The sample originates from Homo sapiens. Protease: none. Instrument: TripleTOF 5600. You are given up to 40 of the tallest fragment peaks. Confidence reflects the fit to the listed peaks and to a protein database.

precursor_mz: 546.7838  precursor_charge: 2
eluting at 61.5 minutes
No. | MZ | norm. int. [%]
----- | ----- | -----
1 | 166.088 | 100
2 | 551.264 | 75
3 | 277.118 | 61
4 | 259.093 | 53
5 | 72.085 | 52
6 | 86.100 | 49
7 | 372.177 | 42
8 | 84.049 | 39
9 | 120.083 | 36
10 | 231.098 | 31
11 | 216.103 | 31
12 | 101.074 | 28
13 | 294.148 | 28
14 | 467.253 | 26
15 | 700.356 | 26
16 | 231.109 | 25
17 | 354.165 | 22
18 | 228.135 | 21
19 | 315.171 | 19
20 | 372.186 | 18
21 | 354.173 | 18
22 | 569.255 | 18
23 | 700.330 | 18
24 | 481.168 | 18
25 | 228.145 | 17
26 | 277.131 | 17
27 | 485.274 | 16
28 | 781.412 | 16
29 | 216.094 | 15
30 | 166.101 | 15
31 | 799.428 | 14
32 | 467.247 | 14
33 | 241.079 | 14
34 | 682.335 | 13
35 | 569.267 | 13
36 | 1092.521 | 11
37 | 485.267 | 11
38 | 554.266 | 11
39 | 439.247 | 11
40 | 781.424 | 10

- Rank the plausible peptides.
  1) EELLSQVQF: 99%

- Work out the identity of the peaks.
  Imm-L/I 86.100 | Imm-Q 101.074 | Imm-F 120.083 | y1 166.088 | int. SQ 216.103 | int. QV 228.135 | a2 231.098 | b2-H2O 241.079 | b2 259.093 | y2-NH3 277.118 | y2 294.148 | int. SQV 315.171 | b3-H2O 354.165 | b3 372.177 | b4-H2O 467.253 | b4 485.267 | b6 700.356 | b7-H2O 781.412 | b7 799.428

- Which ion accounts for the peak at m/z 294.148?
  The ion y2 gives the peak at m/z 294.148; it corresponds to the last 2 residues (QF), charge 1+.

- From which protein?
  Centrosomal protein of 55 kDa (CEP55, Q53EZ4), residues 326 to 334.

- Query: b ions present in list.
  b2, b3, b4, b6 and b7.

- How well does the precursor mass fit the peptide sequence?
  +2.9 ppm, based on a calculated m/z of 546.7822.